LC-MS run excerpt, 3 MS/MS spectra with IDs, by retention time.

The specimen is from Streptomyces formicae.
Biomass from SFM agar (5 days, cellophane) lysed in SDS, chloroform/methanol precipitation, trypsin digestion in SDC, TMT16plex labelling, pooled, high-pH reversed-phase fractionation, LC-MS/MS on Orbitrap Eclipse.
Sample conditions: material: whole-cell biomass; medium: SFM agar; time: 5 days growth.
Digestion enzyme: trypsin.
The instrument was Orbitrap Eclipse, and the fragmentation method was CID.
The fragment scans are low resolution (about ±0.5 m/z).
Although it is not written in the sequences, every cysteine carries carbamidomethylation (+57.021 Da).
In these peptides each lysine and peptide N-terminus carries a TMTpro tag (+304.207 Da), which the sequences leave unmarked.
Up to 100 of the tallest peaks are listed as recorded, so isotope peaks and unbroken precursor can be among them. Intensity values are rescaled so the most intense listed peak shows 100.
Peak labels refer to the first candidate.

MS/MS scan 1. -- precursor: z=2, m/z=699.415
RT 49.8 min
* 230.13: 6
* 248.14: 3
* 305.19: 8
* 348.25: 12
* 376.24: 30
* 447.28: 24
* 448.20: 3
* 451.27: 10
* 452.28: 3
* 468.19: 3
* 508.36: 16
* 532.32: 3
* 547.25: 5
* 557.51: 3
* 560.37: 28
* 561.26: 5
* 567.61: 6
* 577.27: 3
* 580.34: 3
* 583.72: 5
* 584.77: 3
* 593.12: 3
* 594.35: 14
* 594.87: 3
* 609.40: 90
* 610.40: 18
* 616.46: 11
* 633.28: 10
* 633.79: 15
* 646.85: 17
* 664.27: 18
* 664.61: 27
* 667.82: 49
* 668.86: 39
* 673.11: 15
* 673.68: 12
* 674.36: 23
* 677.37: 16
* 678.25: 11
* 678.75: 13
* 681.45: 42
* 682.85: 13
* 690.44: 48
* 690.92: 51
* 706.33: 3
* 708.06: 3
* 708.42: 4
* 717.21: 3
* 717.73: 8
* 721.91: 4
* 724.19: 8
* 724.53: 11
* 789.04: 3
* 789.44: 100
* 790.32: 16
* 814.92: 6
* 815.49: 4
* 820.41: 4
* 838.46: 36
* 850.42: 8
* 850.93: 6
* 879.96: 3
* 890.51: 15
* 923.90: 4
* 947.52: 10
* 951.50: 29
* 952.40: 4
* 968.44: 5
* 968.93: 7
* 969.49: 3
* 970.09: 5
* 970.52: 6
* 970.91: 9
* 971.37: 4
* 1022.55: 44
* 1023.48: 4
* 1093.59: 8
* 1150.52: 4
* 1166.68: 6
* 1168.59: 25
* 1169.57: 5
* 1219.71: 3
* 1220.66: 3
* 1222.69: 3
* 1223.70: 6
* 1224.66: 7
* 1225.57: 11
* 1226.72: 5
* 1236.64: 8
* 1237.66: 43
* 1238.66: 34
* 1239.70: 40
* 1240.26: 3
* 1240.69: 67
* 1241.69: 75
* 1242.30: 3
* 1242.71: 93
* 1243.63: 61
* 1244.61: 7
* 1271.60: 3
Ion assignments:
348.25  a1
376.24  b1
447.28  b2
448.20  b2 13C
451.27  y1
452.28  y1 13C
508.36  y2
532.32  a3
560.37  b3
561.26  b3 13C
609.40  y3
610.40  y3 13C
674.36  b4
690.44  parent-H2O(2+)
706.33  y4-H2O
724.53  y4
789.44  b5
790.32  b5 13C
820.41  y5-H2O
838.46  y5
890.51  b6
947.52  b7
951.50  y6
952.40  y6 13C
1022.55  y7
1023.48  y7 13C
Peptide call: AALNDTGK
Estimated probability: 0.99
Monoisotopic mass: 1396.8171 Da
Matched intensity: 36%
Backbone bonds with an ion: 7 of 7
Species: Streptomyces formicae
Observed mass: 1396.815 Da

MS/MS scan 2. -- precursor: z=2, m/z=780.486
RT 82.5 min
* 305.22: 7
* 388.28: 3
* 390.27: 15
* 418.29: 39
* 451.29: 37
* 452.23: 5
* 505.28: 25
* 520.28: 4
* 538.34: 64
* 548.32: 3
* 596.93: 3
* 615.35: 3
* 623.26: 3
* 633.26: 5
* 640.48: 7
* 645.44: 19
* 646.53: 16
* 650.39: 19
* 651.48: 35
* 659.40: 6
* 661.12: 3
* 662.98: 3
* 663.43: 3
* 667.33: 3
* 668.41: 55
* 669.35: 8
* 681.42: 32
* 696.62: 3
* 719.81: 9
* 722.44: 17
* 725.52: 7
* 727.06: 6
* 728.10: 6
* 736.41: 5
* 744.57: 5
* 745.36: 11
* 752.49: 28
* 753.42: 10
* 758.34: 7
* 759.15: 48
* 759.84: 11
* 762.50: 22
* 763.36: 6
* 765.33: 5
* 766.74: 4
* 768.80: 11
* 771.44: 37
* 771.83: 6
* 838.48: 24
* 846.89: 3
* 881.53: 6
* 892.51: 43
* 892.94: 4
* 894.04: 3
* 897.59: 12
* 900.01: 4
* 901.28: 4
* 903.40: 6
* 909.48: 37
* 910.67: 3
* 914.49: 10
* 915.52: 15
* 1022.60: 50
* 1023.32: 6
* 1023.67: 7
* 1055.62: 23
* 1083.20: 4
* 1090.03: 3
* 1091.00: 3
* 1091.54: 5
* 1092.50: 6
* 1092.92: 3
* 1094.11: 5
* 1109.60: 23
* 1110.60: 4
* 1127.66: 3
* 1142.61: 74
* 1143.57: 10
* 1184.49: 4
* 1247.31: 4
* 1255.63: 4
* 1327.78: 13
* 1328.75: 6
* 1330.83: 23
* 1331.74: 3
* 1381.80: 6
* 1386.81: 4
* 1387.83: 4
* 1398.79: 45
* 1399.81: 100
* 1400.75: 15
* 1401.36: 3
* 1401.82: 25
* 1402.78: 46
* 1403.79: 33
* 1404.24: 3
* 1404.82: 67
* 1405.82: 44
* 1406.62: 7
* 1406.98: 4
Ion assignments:
390.27  a1
418.29  b1
451.29  y1
452.23  y1 13C
505.28  b2
520.28  y2-H2O
538.34  y2
650.39  b3-H2O
651.48  y3
668.41  b3
669.35  b3 13C
722.44  y4
762.50  y5-NH3
771.44  parent-H2O(2+)
838.48  b5
881.53  a6
892.51  y6
909.48  b6
910.67  b6 13C
1022.60  b7
1055.62  y7
1091.54  b8-H2O
1109.60  b8
1110.60  b8 13C
1142.61  y8
1143.57  y8 13C
Peptide call: LSYLGALSK
Estimated probability: 0.99
Monoisotopic mass: 1558.9580 Da
Matched intensity: 44%
Backbone bonds with an ion: 7 of 8
Species: Streptomyces formicae
Observed mass: 1558.957 Da

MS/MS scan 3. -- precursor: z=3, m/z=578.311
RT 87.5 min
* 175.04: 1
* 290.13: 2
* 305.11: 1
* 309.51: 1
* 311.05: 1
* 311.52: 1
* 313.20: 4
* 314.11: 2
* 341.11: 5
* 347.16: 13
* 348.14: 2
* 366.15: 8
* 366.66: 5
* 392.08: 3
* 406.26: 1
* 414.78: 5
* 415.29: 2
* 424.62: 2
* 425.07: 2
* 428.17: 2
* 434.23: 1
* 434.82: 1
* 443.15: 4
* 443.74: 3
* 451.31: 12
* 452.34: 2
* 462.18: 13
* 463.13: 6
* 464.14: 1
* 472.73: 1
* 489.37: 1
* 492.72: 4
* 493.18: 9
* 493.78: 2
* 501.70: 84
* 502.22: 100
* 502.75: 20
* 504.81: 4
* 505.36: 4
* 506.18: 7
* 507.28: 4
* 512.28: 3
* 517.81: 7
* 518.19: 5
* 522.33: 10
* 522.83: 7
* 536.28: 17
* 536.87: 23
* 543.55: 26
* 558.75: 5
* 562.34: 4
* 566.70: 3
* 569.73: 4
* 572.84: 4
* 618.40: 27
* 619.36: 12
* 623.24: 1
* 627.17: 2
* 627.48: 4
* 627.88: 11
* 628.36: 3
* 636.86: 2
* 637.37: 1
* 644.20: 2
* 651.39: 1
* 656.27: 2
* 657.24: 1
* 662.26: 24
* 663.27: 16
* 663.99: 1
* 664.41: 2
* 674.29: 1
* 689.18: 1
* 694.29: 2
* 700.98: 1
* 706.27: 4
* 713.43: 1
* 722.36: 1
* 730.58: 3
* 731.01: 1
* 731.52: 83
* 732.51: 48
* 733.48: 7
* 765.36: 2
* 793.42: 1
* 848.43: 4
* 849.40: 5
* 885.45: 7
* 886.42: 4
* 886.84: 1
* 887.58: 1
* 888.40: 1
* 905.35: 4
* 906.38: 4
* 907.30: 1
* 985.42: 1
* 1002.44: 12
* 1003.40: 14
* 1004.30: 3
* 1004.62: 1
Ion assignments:
347.16  y3
462.18  y4
493.18  y9-NH3(2+) or y9-H2O(2+)
502.22  y9(2+)
536.28  b7(2+)
618.40  b3
619.36  b3 13C
662.26  y6
731.52  b4
732.51  b4 13C
848.43  y7
885.45  b6
886.42  b6 13C
905.35  y8
1002.44  y9
Peptide call: LAELPGWSLDGDR
Estimated probability: 0.99
Monoisotopic mass: 1731.9116 Da
Matched intensity: 47%
Backbone bonds with an ion: 7 of 12
Species: Streptomyces formicae
Observed mass: 1731.911 Da